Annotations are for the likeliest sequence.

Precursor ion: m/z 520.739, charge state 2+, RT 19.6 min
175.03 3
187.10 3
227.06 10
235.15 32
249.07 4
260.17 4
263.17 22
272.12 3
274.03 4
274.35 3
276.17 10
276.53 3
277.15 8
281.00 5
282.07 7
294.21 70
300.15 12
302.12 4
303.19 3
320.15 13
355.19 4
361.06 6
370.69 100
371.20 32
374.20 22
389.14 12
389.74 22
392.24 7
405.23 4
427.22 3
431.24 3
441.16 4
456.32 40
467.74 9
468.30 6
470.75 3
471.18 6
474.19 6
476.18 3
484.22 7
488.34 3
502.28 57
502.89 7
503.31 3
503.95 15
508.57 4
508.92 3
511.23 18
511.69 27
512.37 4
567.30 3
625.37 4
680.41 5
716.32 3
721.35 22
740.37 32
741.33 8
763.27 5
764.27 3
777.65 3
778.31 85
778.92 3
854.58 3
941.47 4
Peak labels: 567.30 = y5; 721.35 = y7; 778.31 = y8; 389.74 = y8 2+; 941.47 = y9; 263.17 = b2; 320.15 = b3; 474.19 = b5; 392.24 = y3-NH3; 302.12 = b3-H2O; 456.32 = b5-H2O; 235.15 = a2; 389.14 = a4; 511.69 = precursor-H2O 2+
Likeliest peptide: VYGPGGTM[+15.9949]DK
Est. probability: 0.80
Neutral mass: 1039.463 Da

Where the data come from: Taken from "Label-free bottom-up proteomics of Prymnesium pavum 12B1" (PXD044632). Biological source: Prymnesium parvum. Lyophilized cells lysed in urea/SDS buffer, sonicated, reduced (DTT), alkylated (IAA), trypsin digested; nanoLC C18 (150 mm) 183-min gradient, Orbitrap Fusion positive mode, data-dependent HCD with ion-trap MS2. Experimental condition: strain: 12B1; material: lyophilized cell pellet; extract: tryptic peptides (urea/SDS lysate). Proteolytic enzyme: trypsin. Mass spectrometer Orbitrap Fusion, fragmentation CID. Fragment m/z values are accurate only to about 0.5.